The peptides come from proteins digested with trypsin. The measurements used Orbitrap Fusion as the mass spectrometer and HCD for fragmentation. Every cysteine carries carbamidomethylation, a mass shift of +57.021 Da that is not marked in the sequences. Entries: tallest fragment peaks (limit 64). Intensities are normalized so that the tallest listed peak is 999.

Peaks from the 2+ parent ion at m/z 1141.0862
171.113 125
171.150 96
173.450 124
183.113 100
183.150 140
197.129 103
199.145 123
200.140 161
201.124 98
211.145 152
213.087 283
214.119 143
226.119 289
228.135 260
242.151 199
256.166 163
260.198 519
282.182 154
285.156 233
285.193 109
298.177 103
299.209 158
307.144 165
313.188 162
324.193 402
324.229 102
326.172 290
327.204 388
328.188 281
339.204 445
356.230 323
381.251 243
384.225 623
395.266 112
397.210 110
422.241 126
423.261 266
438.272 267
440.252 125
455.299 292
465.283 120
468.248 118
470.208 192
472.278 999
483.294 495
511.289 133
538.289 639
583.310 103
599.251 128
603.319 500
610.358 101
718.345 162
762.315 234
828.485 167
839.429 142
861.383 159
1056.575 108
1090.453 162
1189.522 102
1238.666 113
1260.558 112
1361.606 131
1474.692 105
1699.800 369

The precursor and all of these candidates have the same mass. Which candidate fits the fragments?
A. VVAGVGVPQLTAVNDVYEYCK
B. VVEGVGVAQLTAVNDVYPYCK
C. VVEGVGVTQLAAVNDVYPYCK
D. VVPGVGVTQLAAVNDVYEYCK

A = VVAGVGVPQLTAVNDVYEYCK.

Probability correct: 98%
Assigned peaks:
mz,ion
171.150,a2+
199.145,b2+
214.119,internal GVG
228.135,internal VAG
256.166,internal VGV
285.156,internal AVN
299.209,a4+
307.144,y2+
313.188,internal GVGV
327.204,b4+
339.204,internal PQL
438.272,internal VPQL
440.252,internal PQLT
455.299,a6+
465.283,b6-H2O+
470.208,y3+
483.294,b6+
511.289,internal PQLTA
599.251,y4+
610.358,internal PQLTAV
762.315,y5+
861.383,y6+
1090.453,y8+
1189.522,y9+
1260.558,y10+
1361.606,y11+
1474.692,y12+
1699.800,y14+